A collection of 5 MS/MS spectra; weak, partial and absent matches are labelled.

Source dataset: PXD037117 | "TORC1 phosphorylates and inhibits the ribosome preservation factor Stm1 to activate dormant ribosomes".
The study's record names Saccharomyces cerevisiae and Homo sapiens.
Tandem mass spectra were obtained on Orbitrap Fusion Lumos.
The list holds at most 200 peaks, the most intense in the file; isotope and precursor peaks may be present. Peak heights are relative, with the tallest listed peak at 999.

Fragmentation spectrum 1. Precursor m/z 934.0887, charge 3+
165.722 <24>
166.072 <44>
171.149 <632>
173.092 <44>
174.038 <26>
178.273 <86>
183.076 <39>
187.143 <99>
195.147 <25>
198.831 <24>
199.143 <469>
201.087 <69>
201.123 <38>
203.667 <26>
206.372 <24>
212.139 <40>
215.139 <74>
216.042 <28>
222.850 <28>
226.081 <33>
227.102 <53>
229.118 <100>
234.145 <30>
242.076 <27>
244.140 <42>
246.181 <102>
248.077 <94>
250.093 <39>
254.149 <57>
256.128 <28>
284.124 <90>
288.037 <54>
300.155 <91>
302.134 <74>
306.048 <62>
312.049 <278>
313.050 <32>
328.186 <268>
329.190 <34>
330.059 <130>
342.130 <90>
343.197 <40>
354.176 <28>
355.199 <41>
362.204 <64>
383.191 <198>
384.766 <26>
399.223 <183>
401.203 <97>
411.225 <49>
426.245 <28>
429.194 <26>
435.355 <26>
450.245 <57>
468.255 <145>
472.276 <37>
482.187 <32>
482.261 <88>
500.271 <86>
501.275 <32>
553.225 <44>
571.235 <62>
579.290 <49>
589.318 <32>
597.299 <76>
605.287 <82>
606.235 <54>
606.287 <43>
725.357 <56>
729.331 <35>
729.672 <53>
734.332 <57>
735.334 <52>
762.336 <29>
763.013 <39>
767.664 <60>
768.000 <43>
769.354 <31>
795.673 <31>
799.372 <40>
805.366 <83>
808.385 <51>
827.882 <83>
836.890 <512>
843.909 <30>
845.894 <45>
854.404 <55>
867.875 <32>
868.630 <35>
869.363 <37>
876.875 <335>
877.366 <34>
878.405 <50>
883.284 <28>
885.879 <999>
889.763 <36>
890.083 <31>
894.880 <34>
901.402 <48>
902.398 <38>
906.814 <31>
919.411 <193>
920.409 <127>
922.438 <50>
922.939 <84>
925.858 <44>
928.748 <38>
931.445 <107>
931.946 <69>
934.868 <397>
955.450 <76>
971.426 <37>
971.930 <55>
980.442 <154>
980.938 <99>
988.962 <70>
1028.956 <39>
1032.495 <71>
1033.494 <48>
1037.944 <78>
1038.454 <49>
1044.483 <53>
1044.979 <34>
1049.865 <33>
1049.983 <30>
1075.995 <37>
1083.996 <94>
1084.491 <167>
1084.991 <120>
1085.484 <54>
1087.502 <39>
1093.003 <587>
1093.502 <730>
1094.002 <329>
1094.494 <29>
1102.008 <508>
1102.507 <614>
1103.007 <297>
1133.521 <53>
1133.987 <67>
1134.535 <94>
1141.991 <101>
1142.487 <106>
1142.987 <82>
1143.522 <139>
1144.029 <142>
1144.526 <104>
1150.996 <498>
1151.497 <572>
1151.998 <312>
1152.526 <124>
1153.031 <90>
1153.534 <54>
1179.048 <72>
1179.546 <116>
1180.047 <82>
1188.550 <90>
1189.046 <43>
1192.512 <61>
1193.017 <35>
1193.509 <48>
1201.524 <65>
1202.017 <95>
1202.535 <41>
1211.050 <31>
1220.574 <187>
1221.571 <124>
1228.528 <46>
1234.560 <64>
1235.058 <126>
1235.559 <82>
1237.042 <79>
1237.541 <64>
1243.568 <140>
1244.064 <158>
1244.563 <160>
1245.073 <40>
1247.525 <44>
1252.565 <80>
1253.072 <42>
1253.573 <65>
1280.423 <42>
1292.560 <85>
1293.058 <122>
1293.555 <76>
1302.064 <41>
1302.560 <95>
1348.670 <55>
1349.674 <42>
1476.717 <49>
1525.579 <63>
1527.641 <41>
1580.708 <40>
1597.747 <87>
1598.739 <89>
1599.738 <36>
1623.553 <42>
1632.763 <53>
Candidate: VVEATPEDGTASS[+79.9663]QKSTINAENENTK - 40% or VVEATPEDGTAS[+79.9663]SQKSTINAENENTK - 40% or VVEATPEDGT[+79.9663]ASSQKSTINAENENTK - 20%
The fragments leave the site open.
Fragment annotation, taking the likeliest candidate: [(171.15, "a2"), (173.09, "y3-NH3 2+"), (183.08, "internal-EA-H2O"), (187.14, "internal-TI-CO"), (199.14, "b2"), (201.09, "internal-EA"), (201.12, "internal-VE-CO"), (215.14, "internal-TI"), (227.10, "internal-PE"), (229.12, "internal-VE"), (284.12, "internal-EAT-H2O"), (300.16, "internal-VEA"), (302.13, "internal-EAT"), (328.19, "b3"), (329.19, "b3 M+1"), (342.13, "internal-PED"), (362.20, "y3"), (399.22, "b4"), (401.20, "internal-VEAT"), (472.28, "a5"), (482.26, "b5-H2O"), (500.27, "b5"), (501.28, "b5 M+1"), (571.24, "internal-PEDGTA"), (605.29, "y5"), (606.29, "y5 M+1"), (734.33, "y6"), (735.33, "y6 M+1"), (805.37, "y7"), (901.40, "y16 2+"), (919.41, "y8"), (920.41, "y8 M+1"), (931.45, "y18-H3PO4 2+"), (931.95, "y18-H3PO4 2+ M+1"), (971.43, "y18-H2O 2+"), (971.93, "y18-NH3 2+"), (980.44, "y18 2+"), (980.94, "y18 2+ M+1"), (988.96, "y19-H3PO4 2+"), (1028.96, "y19-H2O 2+"), (1032.50, "y9"), (1033.49, "y9 M+1"), (1037.94, "y19 2+"), (1038.45, "y19 2+ M+1"), (1102.01, "y21-H3PO4 2+"), (1102.51, "y21-H3PO4 2+ M+1"), (1103.01, "y21-H3PO4 2+ M+2"), (1141.99, "y21-H2O 2+"), (1142.49, "y21-H2O 2+ M+1"), (1142.99, "y21-H2O 2+ M+2"), (1151.00, "y21 2+"), (1151.50, "y21 2+ M+1"), (1152.00, "y21 2+ M+2"), (1152.53, "y22-H3PO4 2+"), (1153.03, "y22-H3PO4 2+ M+1"), (1153.53, "y22-H3PO4 2+ M+2"), (1192.51, "y22-H2O 2+"), (1193.02, "y22-H2O 2+ M+1"), (1193.51, "y22-H2O 2+ M+2"), (1201.52, "y22 2+"), (1202.02, "y22 2+ M+1"), (1202.54, "y22 2+ M+2"), (1220.57, "y11"), (1221.57, "y11 M+1"), (1228.53, "y23-NH3 2+"), (1237.04, "y23 2+"), (1237.54, "y23 2+ M+1"), (1252.57, "y24-H3PO4 2+"), (1253.07, "y24-H3PO4 2+ M+1"), (1253.57, "y24-H3PO4 2+ M+2"), (1292.56, "y24-H2O 2+"), (1293.06, "y24-H2O 2+ M+1"), (1293.56, "y24-H2O 2+ M+2"), (1348.67, "y12"), (1349.67, "y12 M+1"), (1476.72, "y13"), (1632.76, "y15-H3PO4")]

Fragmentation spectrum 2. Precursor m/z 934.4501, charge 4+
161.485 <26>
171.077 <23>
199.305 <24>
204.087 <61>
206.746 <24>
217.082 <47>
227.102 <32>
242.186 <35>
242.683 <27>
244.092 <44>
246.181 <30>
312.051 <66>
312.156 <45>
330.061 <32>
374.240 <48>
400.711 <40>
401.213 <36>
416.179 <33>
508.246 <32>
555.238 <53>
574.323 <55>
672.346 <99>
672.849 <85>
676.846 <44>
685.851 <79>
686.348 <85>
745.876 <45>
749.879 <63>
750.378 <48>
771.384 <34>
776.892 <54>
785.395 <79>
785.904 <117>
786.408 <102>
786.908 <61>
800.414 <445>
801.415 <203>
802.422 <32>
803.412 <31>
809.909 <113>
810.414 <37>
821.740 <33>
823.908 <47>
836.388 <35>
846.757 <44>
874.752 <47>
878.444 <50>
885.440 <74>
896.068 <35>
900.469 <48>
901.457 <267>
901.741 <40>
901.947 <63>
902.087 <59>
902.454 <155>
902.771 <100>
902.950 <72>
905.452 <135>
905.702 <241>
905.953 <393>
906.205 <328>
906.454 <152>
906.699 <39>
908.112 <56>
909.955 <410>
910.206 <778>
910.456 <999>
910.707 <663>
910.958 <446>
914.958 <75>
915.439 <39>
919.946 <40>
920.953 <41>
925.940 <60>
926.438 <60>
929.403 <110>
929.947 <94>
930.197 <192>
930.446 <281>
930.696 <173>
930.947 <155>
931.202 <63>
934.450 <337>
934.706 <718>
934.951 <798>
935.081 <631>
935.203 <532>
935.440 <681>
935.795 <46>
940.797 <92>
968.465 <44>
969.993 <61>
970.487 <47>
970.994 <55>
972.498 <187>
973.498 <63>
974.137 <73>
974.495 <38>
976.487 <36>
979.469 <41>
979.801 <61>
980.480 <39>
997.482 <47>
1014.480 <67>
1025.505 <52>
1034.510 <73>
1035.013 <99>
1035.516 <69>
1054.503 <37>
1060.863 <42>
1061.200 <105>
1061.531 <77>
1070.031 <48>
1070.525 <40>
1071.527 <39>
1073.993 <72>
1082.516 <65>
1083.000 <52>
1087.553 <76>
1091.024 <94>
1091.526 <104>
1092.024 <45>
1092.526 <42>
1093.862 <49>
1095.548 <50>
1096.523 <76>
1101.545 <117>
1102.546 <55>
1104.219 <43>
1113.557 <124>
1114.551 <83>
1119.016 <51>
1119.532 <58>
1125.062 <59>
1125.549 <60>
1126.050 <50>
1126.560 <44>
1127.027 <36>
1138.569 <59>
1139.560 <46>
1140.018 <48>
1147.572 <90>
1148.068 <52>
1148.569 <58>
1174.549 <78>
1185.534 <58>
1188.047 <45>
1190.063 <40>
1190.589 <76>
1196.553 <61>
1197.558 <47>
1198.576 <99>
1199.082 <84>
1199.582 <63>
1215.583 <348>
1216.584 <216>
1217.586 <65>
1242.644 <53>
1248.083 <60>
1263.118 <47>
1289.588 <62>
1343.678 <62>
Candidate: ESLQNKGQEVKEQAEAS[+79.9663]IDNLKNEATPEAEQVK - 99%
Chemical formula: C152H253N44O63P | Error: +0.8 ppm | Share of listed intensity explained: 64%
Fragment annotation: [(217.08, "b2"), (227.10, "internal-PE"), (242.19, "internal-LK"), (244.09, "internal-NE"), (246.18, "y2"), (312.16, "b3-H2O"), (374.24, "y3"), (400.71, "y7 2+"), (401.21, "y7 2+ M+1"), (416.18, "internal-NEAT"), (555.24, "b5-NH3"), (574.32, "y5"), (672.35, "y12 2+"), (672.85, "y12 2+ M+1"), (676.85, "b12-H2O 2+"), (685.85, "b12 2+"), (686.35, "y6-NH3"), (749.88, "b13 2+"), (750.38, "b13 2+ M+1"), (776.89, "b14-NH3 2+"), (785.40, "b14 2+"), (785.90, "y14 2+"), (786.41, "y14 2+ M+1"), (786.91, "y14 2+ M+2"), (800.41, "y7"), (801.42, "y7 M+1"), (802.42, "y7 M+2"), (803.41, "y7 M+3"), (874.75, "y23 3+"), (885.44, "b8"), (901.46, "y8"), (909.96, "parent-H3PO4 4+"), (910.21, "parent-H3PO4 4+ M+1"), (910.46, "parent-H3PO4 4+ M+2"), (910.71, "parent-H3PO4 4+ M+3"), (919.95, "b17-H3PO4 2+"), (929.95, "parent-H2O 4+"), (930.20, "parent-NH3 4+"), (930.45, "parent-NH3 4+ M+1"), (930.70, "parent-NH3 4+ M+2"), (930.95, "parent-NH3 4+ M+3"), (934.45, "parent 4+"), (934.71, "parent 4+ M+1"), (934.95, "parent 4+ M+2"), (935.20, "parent 4+ M+3"), (969.99, "y18-H3PO4 2+"), (970.49, "y18-H3PO4 2+ M+1"), (970.99, "y18-H3PO4 2+ M+2"), (972.50, "y9"), (973.50, "y9 M+1"), (974.50, "y9 M+2"), (976.49, "b18-H3PO4 2+"), (1014.48, "b9"), (1034.51, "y19-H3PO4 2+"), (1035.01, "y19-H3PO4 2+ M+1"), (1035.52, "y19-H3PO4 2+ M+2"), (1054.50, "b28 3+"), (1070.03, "y20-H3PO4 2+"), (1070.53, "y20-H3PO4 2+ M+1"), (1073.99, "b19-H2O 2+"), (1083.00, "b19 2+"), (1091.02, "b20-H3PO4 2+"), (1091.53, "b20-H3PO4 2+ M+1"), (1092.02, "b20-H3PO4 2+ M+2"), (1092.53, "b20-H3PO4 2+ M+3"), (1095.55, "b10-H2O"), (1096.52, "b10-NH3"), (1101.55, "y10"), (1102.55, "y10 M+1"), (1113.56, "b10"), (1114.55, "b10 M+1"), (1119.02, "y20 2+"), (1119.53, "y20 2+ M+1"), (1140.02, "b20 2+"), (1147.57, "b21-H3PO4 2+"), (1148.07, "b21-H3PO4 2+ M+1"), (1148.57, "b21-H3PO4 2+ M+2"), (1174.55, "y21-NH3 2+"), (1188.05, "b21-NH3 2+"), (1196.55, "b21 2+"), (1198.58, "y11-NH3"), (1199.58, "y11-NH3 M+1"), (1215.58, "y11"), (1216.58, "y11 M+1"), (1217.59, "y11 M+2"), (1343.68, "y12")]

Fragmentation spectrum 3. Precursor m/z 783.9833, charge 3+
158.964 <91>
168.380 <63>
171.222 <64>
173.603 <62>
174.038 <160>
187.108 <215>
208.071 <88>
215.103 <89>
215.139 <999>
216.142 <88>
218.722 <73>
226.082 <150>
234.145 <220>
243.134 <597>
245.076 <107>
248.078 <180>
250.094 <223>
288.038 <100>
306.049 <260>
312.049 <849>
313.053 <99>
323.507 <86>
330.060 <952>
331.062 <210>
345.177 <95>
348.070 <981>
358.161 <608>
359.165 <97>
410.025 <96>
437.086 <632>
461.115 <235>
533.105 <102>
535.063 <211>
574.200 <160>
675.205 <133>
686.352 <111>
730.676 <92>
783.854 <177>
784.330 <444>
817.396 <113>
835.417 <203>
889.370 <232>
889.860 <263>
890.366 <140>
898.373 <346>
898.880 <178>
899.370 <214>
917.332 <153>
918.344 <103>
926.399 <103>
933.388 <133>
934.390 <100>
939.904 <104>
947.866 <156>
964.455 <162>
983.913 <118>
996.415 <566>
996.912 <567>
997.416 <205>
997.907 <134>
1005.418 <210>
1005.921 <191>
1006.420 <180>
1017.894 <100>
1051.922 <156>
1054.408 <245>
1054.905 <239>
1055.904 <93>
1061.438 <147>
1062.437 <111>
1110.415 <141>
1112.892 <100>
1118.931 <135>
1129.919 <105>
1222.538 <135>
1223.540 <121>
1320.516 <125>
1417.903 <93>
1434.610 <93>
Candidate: LEDVDDDDIEEESTSS[+79.9663]KESK - 35% or LEDVDDDDIEEESTS[+79.9663]SKESK - 35% or LEDVDDDDIEEES[+79.9663]TSSKESK - 10% or LEDVDDDDIEEEST[+79.9663]SSKESK - 10%
The fragments leave the site open.
Fragment annotation, taking the likeliest candidate: [(215.14, "a2"), (216.14, "a2 M+1"), (234.15, "y2"), (243.13, "b2"), (345.18, "y3-H2O"), (358.16, "b3"), (359.17, "b3 M+1"), (461.12, "internal-DDDD"), (835.42, "y8-H3PO4"), (889.86, "y15 2+"), (890.37, "y15 2+ M+1"), (898.37, "y16-H3PO4 2+"), (898.88, "y16-H3PO4 2+ M+1"), (899.37, "y16-H3PO4 2+ M+2"), (917.33, "b8"), (918.34, "b8 M+1"), (933.39, "y8"), (934.39, "y8 M+1"), (964.46, "y9-H3PO4"), (1005.42, "y18-H3PO4 2+"), (1005.92, "y18-H3PO4 2+ M+1"), (1006.42, "y18-H3PO4 2+ M+2"), (1054.41, "y18 2+"), (1054.91, "y18 2+ M+1"), (1110.42, "y19-NH3 2+"), (1118.93, "y19 2+"), (1222.54, "y11-H3PO4"), (1223.54, "y11-H3PO4 M+1"), (1320.52, "y11")]

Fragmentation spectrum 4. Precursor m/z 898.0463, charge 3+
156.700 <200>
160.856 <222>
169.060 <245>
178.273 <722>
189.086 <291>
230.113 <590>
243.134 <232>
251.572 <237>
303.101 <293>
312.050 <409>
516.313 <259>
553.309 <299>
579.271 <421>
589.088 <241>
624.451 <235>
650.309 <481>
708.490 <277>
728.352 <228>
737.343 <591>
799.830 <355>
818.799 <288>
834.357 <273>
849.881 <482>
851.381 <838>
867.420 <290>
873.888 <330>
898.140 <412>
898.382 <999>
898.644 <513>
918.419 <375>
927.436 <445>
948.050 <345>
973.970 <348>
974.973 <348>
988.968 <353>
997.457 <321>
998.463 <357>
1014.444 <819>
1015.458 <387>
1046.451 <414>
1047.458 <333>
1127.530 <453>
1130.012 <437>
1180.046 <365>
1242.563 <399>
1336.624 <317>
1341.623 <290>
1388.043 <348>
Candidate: unidentified

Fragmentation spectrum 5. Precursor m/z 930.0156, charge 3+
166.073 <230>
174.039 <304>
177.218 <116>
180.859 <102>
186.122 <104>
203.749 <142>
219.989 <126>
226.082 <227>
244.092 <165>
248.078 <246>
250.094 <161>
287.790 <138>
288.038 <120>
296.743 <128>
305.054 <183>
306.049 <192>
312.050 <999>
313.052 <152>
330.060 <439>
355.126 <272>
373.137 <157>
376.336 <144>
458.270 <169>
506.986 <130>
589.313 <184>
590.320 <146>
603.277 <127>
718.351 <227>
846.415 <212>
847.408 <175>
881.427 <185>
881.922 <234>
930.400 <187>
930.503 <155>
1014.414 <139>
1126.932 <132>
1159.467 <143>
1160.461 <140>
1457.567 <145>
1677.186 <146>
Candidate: no reliable match